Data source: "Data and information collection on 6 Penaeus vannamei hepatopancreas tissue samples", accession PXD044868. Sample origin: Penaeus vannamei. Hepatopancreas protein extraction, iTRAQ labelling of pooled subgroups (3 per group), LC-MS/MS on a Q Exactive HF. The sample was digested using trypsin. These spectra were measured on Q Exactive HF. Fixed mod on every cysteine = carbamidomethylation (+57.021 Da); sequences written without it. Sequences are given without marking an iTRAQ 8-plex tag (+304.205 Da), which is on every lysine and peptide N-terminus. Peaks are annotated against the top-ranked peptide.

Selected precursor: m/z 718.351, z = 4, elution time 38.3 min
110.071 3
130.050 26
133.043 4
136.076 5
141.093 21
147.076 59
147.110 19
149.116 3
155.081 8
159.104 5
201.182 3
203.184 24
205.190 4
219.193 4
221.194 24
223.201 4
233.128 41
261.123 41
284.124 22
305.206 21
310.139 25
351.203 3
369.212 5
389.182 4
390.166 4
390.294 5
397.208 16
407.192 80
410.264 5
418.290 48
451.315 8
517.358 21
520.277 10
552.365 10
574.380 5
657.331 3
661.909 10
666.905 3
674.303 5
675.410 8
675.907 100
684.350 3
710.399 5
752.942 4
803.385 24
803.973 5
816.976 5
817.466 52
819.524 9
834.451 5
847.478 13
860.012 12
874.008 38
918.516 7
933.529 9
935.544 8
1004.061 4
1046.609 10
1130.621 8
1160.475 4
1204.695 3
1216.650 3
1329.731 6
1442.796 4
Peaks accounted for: imm. C(cam) (133.04) | imm. Y (136.08) | y5(2+) (410.26) | y1 (451.32) | y2 (552.37) | b3 (684.35) | y5 (819.52) | b7 (1160.48)
Sequence: TYDNDCSFQAAVCTNPGLTK (prob. 0.90)
Mods: only the fixed ones
Chemical formula: C108[13C]14H192N32[15N]2O41S2
Theoretical neutral mass: 2869.3836 Da
Matched intensity: 5%
Backbone bonds with an ion: 5 of 19
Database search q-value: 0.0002
Measured neutral mass: 2869.375 Da
Residues the ladder does not order: T1-D3, N4-S7, F8-N15, P16-L18